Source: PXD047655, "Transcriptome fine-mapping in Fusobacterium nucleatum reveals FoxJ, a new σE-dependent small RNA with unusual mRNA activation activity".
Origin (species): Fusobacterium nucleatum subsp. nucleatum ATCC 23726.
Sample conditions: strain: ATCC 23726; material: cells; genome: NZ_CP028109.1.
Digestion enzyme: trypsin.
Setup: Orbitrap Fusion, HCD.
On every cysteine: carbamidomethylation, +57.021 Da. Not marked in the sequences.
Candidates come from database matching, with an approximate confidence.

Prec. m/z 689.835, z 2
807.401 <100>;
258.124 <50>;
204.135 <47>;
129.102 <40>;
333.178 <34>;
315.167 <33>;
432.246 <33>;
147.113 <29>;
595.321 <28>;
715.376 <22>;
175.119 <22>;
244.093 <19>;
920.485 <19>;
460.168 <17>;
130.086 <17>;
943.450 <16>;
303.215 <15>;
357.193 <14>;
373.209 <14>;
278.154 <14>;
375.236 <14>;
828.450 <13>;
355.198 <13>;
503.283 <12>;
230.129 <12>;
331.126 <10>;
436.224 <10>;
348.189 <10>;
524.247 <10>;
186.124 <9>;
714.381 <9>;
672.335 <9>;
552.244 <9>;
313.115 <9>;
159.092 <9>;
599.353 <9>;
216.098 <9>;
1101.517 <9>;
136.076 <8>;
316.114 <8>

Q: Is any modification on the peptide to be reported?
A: No modifications to list.

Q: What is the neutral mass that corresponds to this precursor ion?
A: (m/z − 1.00728) × 2 = 1377.655 Da.

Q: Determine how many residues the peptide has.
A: Residue count: 11.

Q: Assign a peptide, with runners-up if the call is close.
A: NTNELPDYEKR
Estimated confidence: 99%

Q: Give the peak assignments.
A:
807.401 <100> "y6";
258.124 <50> "unassigned";
204.135 <47> "unassigned";
129.102 <40> "unassigned";
333.178 <34> "unassigned";
315.167 <33> "unassigned";
432.246 <33> "unassigned";
147.113 <29> "unassigned";
595.321 <28> "y4";
715.376 <22> "unassigned";
175.119 <22> "y1";
244.093 <19> "unassigned";
920.485 <19> "y7";
460.168 <17> "unassigned";
130.086 <17> "unassigned";
943.450 <16> "unassigned";
303.215 <15> "y2";
357.193 <14> "unassigned";
373.209 <14> "unassigned";
278.154 <14> "unassigned";
375.236 <14> "unassigned";
828.450 <13> "unassigned";
355.198 <13> "unassigned";
503.283 <12> "unassigned";
230.129 <12> "unassigned";
331.126 <10> "unassigned";
436.224 <10> "unassigned";
348.189 <10> "unassigned";
524.247 <10> "unassigned";
186.124 <9> "unassigned";
714.381 <9> "unassigned";
672.335 <9> "unassigned";
552.244 <9> "unassigned";
313.115 <9> "b3-NH3";
159.092 <9> "unassigned";
599.353 <9> "unassigned";
216.098 <9> "b2";
1101.517 <9> "unassigned";
136.076 <8> "Imm-Y";
316.114 <8> "unassigned"

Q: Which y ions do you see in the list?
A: y1, y2, y4, y6 and y7.